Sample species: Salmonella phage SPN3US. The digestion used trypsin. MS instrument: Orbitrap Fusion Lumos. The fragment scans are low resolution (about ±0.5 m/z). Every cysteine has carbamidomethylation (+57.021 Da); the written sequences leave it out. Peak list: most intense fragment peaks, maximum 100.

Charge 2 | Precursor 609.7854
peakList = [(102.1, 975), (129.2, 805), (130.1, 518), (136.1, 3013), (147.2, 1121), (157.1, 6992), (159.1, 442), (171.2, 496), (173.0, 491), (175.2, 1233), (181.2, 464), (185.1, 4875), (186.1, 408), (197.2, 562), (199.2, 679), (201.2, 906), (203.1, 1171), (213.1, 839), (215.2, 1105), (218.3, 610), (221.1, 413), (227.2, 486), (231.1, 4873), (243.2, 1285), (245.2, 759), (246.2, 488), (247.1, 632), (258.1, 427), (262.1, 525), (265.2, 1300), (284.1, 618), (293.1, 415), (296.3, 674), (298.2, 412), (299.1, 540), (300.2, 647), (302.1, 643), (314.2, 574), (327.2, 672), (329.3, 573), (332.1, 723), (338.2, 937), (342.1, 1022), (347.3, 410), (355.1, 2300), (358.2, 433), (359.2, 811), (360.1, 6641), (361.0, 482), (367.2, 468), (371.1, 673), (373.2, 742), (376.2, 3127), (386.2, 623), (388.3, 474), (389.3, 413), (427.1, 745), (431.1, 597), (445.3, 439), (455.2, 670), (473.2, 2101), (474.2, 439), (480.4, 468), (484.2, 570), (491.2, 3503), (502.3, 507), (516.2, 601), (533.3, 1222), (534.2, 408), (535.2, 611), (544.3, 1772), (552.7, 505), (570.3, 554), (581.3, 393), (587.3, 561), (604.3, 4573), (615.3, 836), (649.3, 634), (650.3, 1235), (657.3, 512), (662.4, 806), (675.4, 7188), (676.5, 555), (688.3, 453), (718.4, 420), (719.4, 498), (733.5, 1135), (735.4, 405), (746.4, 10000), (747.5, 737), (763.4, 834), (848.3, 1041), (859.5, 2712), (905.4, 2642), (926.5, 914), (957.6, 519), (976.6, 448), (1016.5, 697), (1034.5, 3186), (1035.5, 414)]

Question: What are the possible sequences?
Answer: DDELAAIDSNR
Certainty: 99%
Close rivals: n/a

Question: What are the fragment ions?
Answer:
* 157.1 = y1-H2O
* 175.2 = y1
* 203.1 = a2
* 213.1 = b2-H2O
* 231.1 = b2
* 332.1 = a3
* 338.2 = y6^2
* 342.1 = b3-H2O
* 358.2 = y3-H2O
* 359.2 = y3-NH3
* 360.1 = b3
* 361.0 = b3 13C
* 376.2 = y3
* 445.3 = a4
* 455.2 = b4-H2O
* 473.2 = b4
* 491.2 = y4
* 516.2 = a5
* 544.3 = b5
* 604.3 = y5
* 615.3 = b6
* 657.3 = y6-H2O
* 675.4 = y6
* 676.5 = y6 13C
* 746.4 = y7
* 747.5 = y7 13C
* 859.5 = y8
* 1016.5 = a10